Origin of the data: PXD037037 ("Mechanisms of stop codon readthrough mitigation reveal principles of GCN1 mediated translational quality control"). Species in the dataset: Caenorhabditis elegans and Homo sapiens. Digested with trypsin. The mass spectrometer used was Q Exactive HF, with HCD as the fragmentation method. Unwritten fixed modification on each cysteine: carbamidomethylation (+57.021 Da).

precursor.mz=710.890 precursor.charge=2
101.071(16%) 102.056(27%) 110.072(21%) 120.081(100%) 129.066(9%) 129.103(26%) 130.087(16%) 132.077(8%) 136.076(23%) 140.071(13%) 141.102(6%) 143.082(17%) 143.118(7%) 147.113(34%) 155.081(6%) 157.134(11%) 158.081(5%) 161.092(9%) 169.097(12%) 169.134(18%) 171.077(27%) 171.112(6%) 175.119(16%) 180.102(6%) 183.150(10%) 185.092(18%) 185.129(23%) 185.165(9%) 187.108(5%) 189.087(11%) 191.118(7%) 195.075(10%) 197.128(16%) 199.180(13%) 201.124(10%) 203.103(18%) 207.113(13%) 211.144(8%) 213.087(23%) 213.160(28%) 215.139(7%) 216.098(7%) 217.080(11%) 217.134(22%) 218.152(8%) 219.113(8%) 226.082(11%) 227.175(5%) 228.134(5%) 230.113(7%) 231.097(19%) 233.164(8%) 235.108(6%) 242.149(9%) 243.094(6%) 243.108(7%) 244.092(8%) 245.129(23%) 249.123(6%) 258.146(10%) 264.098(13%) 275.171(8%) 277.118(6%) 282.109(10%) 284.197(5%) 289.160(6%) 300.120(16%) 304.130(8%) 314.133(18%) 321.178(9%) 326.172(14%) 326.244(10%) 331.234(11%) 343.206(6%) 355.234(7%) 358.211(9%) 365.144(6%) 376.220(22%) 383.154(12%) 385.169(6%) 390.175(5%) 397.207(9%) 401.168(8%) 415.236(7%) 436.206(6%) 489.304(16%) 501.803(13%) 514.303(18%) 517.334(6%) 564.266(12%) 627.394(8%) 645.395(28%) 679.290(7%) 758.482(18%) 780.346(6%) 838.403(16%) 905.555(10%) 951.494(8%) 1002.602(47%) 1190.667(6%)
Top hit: ETSTPFIGVITQK 99%
Modifications: none
Theoretical neutral mass: 1419.7609 Da
Explained intensity: 39%
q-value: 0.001
Protein: Proteasome subunit beta (pbs-7, P90868)
Measured neutral mass: 1419.765 Da
Assignments: 120.081 [Imm-F], 1002.602 [y9], 147.113 [y1], 645.395 [y6], 102.056 [a1], 129.103 [y1-H2O], 213.087 [b2-H2O], 376.220 [y3], 231.097 [b2], 758.482 [y7], 203.103 [a2], 514.303 [internal PFIGV], 300.120 [b3-H2O], 101.071 [Imm-Q], 130.087 [y1-NH3], 489.304 [y4], 501.803 [y9(2+)], 905.555 [y8], 258.146 [y2-NH3], 358.211 [y3-H2O], 401.168 [b4-H2O], 275.171 [y2], 415.236 [internal PFIG], 1190.667 [y11]